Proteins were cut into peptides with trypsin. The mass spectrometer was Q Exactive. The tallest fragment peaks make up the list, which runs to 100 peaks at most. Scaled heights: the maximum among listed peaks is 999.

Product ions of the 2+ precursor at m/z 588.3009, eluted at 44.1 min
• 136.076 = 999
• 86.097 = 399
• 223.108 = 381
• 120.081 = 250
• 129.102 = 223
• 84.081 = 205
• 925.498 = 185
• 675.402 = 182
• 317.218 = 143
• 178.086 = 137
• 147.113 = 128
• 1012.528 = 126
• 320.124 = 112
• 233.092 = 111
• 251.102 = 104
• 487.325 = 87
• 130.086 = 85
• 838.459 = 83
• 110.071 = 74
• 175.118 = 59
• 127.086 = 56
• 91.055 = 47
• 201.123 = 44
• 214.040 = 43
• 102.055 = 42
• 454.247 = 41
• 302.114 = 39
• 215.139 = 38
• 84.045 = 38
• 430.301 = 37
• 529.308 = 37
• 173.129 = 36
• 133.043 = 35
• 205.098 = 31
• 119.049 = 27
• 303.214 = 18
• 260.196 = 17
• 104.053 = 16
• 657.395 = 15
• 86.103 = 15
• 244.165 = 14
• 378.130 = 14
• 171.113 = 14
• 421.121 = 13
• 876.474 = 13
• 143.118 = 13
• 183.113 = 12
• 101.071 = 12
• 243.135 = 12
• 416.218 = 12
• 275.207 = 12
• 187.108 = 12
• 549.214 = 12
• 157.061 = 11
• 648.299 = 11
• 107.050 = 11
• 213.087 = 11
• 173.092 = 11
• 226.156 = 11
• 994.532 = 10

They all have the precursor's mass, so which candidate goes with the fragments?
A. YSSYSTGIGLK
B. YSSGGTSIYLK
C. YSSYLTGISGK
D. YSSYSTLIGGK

A, YSSYSTGIGLK. Matched b and y ions by option: 11 for A, 6 for B, 6 for C and 8 for D.

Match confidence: 0.99
Fragment matches:
ion	m/z
y1	147.113
y2	260.196
y3	317.218
y4	430.301
y5	487.325
y5++	244.165
y7	675.402
y8	838.459
y9	925.498
y10	1012.528
b2	251.102
y1-H2O	129.102
y1-NH3	130.086
y7-H2O	657.395
y9-H2O++	454.247
b2-H2O	233.092
b3-H2O	320.124
a2	223.108
int. GI-CO	143.118
int. GI	171.113
K-NH3 immonium	84.081
L/I immonium	86.097
Y immonium	136.076